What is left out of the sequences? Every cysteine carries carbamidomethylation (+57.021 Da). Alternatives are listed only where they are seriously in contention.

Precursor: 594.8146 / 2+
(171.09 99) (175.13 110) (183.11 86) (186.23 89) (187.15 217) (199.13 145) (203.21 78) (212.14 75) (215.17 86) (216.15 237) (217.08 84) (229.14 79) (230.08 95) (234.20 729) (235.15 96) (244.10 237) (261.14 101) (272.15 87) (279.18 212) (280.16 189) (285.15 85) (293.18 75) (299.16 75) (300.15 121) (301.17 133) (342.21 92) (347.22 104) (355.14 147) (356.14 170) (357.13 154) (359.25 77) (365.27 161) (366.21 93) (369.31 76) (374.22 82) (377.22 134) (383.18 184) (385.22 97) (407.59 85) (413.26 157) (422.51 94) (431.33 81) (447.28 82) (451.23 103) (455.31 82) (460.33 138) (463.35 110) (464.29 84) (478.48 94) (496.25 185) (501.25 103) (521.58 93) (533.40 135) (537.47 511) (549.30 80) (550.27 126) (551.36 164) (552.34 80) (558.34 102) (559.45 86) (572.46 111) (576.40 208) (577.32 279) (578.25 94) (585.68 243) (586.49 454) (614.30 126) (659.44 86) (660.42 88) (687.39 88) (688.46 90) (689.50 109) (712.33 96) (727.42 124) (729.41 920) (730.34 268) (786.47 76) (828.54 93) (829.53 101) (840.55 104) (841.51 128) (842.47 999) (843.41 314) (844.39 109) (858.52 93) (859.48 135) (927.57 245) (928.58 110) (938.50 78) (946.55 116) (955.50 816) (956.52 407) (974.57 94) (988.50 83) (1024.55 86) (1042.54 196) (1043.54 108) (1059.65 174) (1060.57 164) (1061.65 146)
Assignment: N(+0.98)GGDRIDIISK - 98%
Modifications: deamidation on N1
Elemental formula: C49H85N15O19
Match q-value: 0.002
Measured neutral mass: 1187.615 Da
Stretches of unproven order: D4-R5
Fragment annotation: [(212.14, "b3-H2O+"), (216.15, "y2-H2O+"), (230.08, "b3+"), (234.20, "y2+"), (347.22, "y3+"), (460.33, "y4+"), (501.25, "b5+"), (537.47, "y10++"), (558.34, "y5-NH3+"), (614.30, "b6+"), (688.46, "y6+"), (712.33, "b7-NH3+"), (729.41, "b7+"), (730.34, "b7+ isotope"), (842.47, "b8+"), (843.41, "b8+ isotope"), (938.50, "b9-NH3+"), (955.50, "b9+"), (956.52, "b9+ isotope"), (1024.55, "b10-H2O+"), (1042.54, "b10+"), (1043.54, "b10+ isotope")]

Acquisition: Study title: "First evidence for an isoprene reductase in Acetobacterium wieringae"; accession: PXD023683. Experimental condition: organism: enrichment culture (Acetobacterium wieringae and Comamonas sp.); material: cells; medium: H2/bicarbonate minimal medium; treatment: isoprene; time: 10 days. The digest was prepared with trypsin. The peptide ions were fragmented by HCD; the mass spectrometer was Orbitrap Fusion Lumos. MS2 resolution: low (0.5 m/z tolerance).